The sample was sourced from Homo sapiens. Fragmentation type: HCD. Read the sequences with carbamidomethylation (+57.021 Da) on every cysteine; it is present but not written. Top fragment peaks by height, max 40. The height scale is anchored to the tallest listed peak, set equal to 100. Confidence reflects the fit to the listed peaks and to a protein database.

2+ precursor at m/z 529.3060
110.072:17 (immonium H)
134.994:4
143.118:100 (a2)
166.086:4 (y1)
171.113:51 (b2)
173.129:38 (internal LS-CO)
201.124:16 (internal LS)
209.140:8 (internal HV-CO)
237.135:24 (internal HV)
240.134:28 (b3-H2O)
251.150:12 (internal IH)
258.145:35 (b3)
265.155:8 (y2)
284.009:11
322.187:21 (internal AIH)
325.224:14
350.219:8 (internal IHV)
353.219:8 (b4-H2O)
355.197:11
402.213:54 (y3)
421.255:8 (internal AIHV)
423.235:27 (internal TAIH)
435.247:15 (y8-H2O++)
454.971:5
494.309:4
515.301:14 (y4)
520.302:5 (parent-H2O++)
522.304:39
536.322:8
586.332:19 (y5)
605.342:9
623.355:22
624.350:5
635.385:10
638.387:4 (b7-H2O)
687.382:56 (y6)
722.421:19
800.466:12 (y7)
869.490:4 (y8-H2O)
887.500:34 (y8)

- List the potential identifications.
  GLSLTAIHVF
Reliability: confident, 99%

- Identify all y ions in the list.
  y1, y2, y3, y4, y5, y6, y7 and y8.